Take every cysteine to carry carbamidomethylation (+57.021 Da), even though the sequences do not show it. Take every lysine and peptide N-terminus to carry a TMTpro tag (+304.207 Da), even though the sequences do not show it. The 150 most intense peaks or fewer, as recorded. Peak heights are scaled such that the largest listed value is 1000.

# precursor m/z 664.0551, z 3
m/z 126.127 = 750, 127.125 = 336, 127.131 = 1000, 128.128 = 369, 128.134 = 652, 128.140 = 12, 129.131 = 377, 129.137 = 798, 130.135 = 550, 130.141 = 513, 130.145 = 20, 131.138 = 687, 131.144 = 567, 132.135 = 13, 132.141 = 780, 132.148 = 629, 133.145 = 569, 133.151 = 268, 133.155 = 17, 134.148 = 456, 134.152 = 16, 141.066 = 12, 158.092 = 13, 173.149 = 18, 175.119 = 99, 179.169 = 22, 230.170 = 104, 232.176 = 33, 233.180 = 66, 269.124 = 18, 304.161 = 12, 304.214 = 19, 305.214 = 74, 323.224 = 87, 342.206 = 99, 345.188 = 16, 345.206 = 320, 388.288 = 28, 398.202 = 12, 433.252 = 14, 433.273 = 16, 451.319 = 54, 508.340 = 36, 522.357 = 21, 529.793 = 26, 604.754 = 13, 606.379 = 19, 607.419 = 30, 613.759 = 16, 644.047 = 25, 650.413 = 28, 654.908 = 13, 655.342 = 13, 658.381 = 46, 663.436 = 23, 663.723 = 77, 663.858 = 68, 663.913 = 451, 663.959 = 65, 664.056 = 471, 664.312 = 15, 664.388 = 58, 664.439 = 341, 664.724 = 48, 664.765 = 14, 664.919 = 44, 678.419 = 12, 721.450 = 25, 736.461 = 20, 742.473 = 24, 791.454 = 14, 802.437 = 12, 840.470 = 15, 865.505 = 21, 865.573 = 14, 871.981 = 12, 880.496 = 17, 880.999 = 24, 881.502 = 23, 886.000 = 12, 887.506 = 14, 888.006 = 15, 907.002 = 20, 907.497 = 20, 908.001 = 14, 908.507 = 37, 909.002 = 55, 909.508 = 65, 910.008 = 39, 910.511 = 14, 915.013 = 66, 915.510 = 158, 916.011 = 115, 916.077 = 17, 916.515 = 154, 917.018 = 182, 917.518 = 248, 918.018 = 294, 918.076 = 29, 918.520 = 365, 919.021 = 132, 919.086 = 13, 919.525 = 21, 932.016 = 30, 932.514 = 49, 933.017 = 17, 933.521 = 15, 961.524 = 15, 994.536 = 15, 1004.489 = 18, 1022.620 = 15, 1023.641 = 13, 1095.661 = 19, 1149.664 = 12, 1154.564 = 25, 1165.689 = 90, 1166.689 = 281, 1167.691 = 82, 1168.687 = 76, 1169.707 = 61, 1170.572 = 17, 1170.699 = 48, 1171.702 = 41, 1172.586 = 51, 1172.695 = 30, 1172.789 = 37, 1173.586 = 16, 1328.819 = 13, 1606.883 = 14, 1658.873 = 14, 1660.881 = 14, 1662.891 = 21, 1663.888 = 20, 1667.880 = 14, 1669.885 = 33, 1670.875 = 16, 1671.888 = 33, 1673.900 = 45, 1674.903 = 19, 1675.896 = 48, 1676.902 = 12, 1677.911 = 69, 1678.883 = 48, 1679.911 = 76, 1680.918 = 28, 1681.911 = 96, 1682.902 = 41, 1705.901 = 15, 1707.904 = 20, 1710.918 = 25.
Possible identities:
* QKMEEEKR (90%)
Modified residues: only the fixed ones
Intensity explained: 62%
Protein: Nexilin (NEXN, Q0ZGT2)
Organism: Homo sapiens
Measured neutral mass: 1989.143 Da
Peak labels:
reporter ion	127.13
reporter ion	129.14
reporter ion	132.14
reporter ion	126.13
reporter ion	131.14
reporter ion	128.13
reporter ion	132.15
reporter ion	133.15
reporter ion	131.14
reporter ion	130.14
reporter ion	130.14
p^3	664.06
reporter ion	134.15
reporter ion	129.13
reporter ion	128.13
reporter ion	127.13
reporter ion	133.15
y(1)	175.12
intact tag	305.21
p^3 iso1	664.39
p^3 iso2	664.72
p-NH3^3	658.38
y(2)	607.42
y(4)	865.51
reporter ion	130.15
y(3)	736.46
y(2)^2	304.21
reporter ion	133.16
reporter ion	134.15
b(1)	433.27
b(2)	865.57
y(4)^2	433.25
y(1)-NH3	158.09
reporter ion	132.14
reporter ion	128.14

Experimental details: The material is from Homo sapiens. Digested with trypsin. The instrument in this experiment was Orbitrap Exploris 480; ions were fragmented by HCD.